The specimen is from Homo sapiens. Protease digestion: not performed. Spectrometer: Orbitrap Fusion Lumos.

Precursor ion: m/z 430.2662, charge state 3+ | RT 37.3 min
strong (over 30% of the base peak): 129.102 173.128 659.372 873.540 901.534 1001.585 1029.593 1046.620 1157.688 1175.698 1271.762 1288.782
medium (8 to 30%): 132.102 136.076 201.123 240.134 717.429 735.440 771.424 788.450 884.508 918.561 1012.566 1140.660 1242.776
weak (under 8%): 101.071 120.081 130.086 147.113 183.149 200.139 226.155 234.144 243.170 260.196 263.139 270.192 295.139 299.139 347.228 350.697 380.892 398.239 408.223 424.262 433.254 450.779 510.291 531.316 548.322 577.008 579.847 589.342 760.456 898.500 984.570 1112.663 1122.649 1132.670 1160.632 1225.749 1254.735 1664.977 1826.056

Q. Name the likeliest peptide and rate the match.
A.
1. RLYQRALQKL (confidence 99%)

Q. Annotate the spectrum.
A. 101.071 is immonium Q, 132.102 is y1, 136.076 is immonium Y, 243.170 is y2-NH3, 260.196 is y2, 270.192 is b2, 350.697 is b5-NH3(2+), 424.262 is p-H2O(3+), 433.254 is b3, 760.456 is a6, 771.424 is b6-NH3, 788.450 is b6, 873.540 is a7, 884.508 is b7-NH3, 901.534 is b7, 1012.566 is b8-NH3, 1029.593 is b8, 1140.660 is b9-NH3, 1157.688 is b9, 1288.782 is p
Looks chimeric with: KVYYPKYLSK (3+), giving 147.113 is y1, 234.144 is y2, 347.228 is y3, 510.291 is y4, 735.440 is y6, 898.500 is y7, 1160.632 is y9